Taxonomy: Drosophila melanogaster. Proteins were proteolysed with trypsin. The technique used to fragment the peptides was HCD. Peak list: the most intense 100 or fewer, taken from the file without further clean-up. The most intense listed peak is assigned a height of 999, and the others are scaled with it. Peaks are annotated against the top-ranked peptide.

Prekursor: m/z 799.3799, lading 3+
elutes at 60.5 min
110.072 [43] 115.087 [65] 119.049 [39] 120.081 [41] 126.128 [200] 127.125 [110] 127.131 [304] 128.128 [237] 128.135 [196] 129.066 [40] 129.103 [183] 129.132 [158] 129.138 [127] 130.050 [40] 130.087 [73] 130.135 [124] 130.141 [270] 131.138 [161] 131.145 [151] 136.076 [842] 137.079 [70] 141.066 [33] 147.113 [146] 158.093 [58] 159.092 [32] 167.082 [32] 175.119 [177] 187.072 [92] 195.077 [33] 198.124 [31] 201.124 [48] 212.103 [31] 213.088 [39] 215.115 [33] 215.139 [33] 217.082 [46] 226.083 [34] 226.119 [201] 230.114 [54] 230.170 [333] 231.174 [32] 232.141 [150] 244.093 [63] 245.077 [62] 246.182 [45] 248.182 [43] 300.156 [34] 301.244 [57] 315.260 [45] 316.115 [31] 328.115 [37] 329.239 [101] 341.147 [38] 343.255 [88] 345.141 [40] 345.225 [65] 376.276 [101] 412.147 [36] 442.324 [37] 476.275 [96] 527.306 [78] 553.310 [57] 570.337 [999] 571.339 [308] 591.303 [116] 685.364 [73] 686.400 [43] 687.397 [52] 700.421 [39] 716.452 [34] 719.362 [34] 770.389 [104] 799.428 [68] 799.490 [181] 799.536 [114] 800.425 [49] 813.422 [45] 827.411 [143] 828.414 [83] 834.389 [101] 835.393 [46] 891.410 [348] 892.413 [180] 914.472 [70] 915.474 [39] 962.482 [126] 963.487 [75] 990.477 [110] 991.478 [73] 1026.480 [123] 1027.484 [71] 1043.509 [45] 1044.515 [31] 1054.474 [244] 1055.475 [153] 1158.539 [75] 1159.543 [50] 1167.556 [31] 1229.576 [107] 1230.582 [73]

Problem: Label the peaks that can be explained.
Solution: {"175.119": "y1+", "232.141": "y2+", "345.225": "y3+", "570.337": "y5+", "685.364": "y6+", "813.422": "y7+", "914.472": "y8+", "1043.509": "y9+", "1158.539": "y10+", "1229.576": "y11+", "329.239": "b1+", "476.275": "b2+", "591.303": "b3+", "719.362": "b4+", "834.389": "b5+", "891.410": "b6+", "1054.474": "b7+", "1167.556": "b8+", "158.093": "y1-NH3+", "215.115": "y2-NH3+", "553.310": "y5-NH3+", "1026.480": "y9-NH3+", "527.306": "b3-CH4SO+", "770.389": "b5-CH4SO+", "827.411": "b6-CH4SO+", "990.477": "b7-CH4SO+", "301.244": "a1+", "187.072": "int AD", "198.124": "int PQ-CO", "212.103": "int TQ-H2O", "213.088": "int DP", "217.082": "int DE-CO", "226.119": "int PQ", "230.114": "int TQ", "244.093": "int DQ", "245.077": "int DE", "300.156": "int IAD", "316.115": "int ADE", "341.147": "int QDP", "345.141": "int TQD", "136.076": "immonium Y", "230.170": "cleaved tag", "126.128": "tag reporter", "127.125": "tag reporter", "127.131": "tag reporter", "128.128": "tag reporter", "128.135": "tag reporter", "129.132": "tag reporter", "129.138": "tag reporter", "130.135": "tag reporter", "130.141": "tag reporter", "131.138": "tag reporter", "131.145": "tag reporter", "137.079": "immonium Y M+1", "231.174": "cleaved tag M+1", "571.339": "y5+ M+1", "828.414": "b6-CH4SO+ M+1", "835.393": "b5+ M+1", "892.413": "b6+ M+1", "915.474": "y8+ M+1", "991.478": "b7-CH4SO+ M+1", "1027.484": "y9-NH3+ M+1", "1044.515": "y9+ M+1", "1055.475": "b7+ M+1", "1159.543": "y10+ M+1", "1230.582": "y11+ M+1"}

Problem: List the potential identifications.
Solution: (+229.16)-VM(+15.99)DQDGYIADETQDPQLGR
Confidence: confident
Alternative assignments: -

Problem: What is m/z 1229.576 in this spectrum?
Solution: m/z 1229.576 corresponds to y11+, i.e. the last 11 residues (ADETQDPQLGR), charge 1+.